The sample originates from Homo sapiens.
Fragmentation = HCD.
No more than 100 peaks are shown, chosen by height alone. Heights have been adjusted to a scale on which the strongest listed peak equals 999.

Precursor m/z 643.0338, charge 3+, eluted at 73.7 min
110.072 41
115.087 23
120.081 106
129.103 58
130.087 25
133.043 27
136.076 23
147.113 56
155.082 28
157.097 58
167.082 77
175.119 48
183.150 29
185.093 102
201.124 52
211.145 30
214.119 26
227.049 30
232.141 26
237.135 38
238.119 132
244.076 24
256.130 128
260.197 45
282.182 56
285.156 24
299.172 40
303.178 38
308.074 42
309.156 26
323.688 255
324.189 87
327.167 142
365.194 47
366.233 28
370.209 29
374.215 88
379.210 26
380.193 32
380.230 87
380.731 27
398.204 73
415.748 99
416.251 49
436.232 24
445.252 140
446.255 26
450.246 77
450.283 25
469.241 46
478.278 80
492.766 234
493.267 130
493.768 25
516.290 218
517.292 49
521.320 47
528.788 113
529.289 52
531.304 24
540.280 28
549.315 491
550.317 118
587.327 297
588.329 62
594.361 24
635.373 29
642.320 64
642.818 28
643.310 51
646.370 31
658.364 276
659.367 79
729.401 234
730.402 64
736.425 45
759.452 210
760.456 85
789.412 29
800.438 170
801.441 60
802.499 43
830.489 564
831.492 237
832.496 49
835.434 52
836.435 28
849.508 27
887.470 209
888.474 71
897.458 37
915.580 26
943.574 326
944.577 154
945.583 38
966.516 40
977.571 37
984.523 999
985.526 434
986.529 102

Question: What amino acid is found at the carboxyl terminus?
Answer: Arginine (R)

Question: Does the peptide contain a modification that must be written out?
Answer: No modification to report.

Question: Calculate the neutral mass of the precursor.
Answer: 1926.080 Da, which is the difference m/z − 1.00728 multiplied by 3.

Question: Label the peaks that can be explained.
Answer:
imm. H 110.072
int. PS-CO 157.097
int. PS-H2O 167.082
y1 175.119
int. PL-CO 183.150
int. PS 185.093
int. PL 211.145
int. AAA 214.119
y2 232.141
b2 237.135
int. PSA-H2O 238.119
int. PSA 256.130
int. LAP 282.182
int. AAAA 285.156
y3 303.178
b7²⁺ 323.688
b7²⁺+i 324.189
int. PSAA 327.167
b4 365.194
y4 374.215
int. HGAL 379.210
b8²⁺ 380.230
b8²⁺+i 380.731
int. PSAAA 398.204
b9²⁺ 415.748
b9²⁺+i 416.251
y5 445.252
y5+i 446.255
a5 450.283
int. PSAAAA 469.241
b5 478.278
y12²⁺ 492.766
y12²⁺+i 493.267
y12²⁺+2i 493.768
y6 516.290
y6+i 517.292
a6 521.320
b6-H2O 531.304
b6 549.315
b6+i 550.317
y7 587.327
y7+i 588.329
b14²⁺ 635.373
b7 646.370
y8 658.364
y8+i 659.367
y9 729.401
y9+i 730.402
b8 759.452
b8+i 760.456
y10 800.438
y10+i 801.441
a9 802.499
b9 830.489
b9+i 831.492
b9+2i 832.496
y11 887.470
y11+i 888.474
a10 915.580
b10 943.574
b10+i 944.577
b10+2i 945.583
y12-H2O 966.516
y12 984.523
y12+i 985.526
y12+2i 986.529

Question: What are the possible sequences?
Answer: VHGALAPLAIPSAAAAAAAAGR
ID confidence: high

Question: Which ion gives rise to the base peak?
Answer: The ion at m/z 984.523 is y12, corresponding to the last 12 residues (PSAAAAAAAAGR), charge 1+.

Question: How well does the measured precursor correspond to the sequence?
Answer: The calculated m/z equals 643.0339; accordingly, the error equals -0.2 ppm.